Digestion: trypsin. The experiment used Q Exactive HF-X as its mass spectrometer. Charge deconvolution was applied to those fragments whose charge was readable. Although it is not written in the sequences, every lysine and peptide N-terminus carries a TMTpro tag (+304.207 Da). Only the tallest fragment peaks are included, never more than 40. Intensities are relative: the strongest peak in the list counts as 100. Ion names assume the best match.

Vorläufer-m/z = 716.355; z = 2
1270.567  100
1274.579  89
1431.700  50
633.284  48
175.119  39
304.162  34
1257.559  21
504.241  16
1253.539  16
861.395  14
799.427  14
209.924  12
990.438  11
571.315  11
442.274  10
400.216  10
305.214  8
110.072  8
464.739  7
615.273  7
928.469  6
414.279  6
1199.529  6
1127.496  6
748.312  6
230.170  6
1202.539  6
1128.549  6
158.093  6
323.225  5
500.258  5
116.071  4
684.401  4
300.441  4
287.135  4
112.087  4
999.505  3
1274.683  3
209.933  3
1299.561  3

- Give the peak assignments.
  y1 +R (175.119), y2 +E (304.162), y4 +AE (504.241), y5 +E (633.284), y6 +D (748.312), y7 +L (861.395), y8 +E (990.438), b1 +H (442.274), b2 +E (571.315), b3 +L (684.401), b4 +D (799.427), b4++ (400.216), b5 +E (928.469), b5++ (464.739), b6 +A (999.505), b6++ (500.258), b7 +E (1128.549), y1-NH3 (158.093), y2-NH3 (287.135), y5-H2O (615.273), a1 (414.279), p (1431.700), immonium H (110.072), immonium R-NH3 (112.087), cleaved tag (305.214)

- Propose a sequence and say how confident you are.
  HELDEAEER (very strong)

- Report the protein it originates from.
  Myosin-6 (MYH6, P13533), residues 1903 to 1911 (not unique: other genes encoding it, 1).

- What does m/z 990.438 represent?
  Peak m/z 990.438 -> y8: the last 8 residues (ELDEAEER), charge 1+.

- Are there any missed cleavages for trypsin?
  Zero.